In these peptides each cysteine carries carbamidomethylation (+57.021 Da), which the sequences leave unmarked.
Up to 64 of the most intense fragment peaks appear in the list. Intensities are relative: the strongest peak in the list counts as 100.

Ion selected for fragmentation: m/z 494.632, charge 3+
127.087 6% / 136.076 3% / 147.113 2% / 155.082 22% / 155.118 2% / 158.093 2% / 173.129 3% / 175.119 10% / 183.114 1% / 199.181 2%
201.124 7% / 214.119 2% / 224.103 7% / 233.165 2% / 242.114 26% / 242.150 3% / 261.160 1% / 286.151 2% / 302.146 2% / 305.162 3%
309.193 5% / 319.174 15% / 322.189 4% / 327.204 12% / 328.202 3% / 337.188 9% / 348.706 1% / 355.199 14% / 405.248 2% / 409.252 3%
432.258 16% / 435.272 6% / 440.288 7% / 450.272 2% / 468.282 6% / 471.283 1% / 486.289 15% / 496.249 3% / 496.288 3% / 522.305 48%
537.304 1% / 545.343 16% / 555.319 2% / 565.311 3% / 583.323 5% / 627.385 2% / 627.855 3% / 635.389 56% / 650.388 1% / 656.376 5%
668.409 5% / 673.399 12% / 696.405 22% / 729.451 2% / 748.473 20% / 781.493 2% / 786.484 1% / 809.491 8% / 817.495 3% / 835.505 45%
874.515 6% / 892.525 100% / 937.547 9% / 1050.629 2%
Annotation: 175.119 = y1; 319.174 = y3; 432.258 = y4; 545.343 = y5; 673.399 = y6; 786.484 = y7; 286.151 = b2; 496.288 = b4; 583.323 = b5; 696.405 = b6; 348.706 = b6^2; 809.491 = b7; 405.248 = b7^2; 937.547 = b8; 1050.629 = b9; 158.093 = y1-NH3; 302.146 = y3-NH3; 656.376 = y6-NH3; 328.202 = y6-H2O^2; 668.409 = y12-NH3^2; 565.311 = b5-H2O; 781.493 = a7
Match: ERPLSLLQLLGSR
Reliability: 0.99
Mods: none
Monoisotopic mass: 1480.8726 Da
Backbone bonds with an ion: 9 of 12
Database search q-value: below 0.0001
Protein: Solute carrier family 2, facilitated glucose transporter member 4 (SLC2A4, P14672)
Protein positions: 270-282
Species: Homo sapiens
Precursor neutral mass: 1480.874 Da

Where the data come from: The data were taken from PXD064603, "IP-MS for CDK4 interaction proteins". The sample material stems from Homo sapiens. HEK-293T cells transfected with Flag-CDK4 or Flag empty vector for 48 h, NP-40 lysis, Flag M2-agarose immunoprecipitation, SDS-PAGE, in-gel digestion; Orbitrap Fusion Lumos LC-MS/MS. Sample details: strain: HEK-293T; material: cells; genotype: Flag empty vector; treatment: anti-Flag immunoprecipitation; time: 48 h after transfection; extract: Flag M2-agarose pull-down, SDS-PAGE. The proteins were cleaved with trypsin. The instrument was Orbitrap Fusion Lumos, and the fragmentation method was HCD.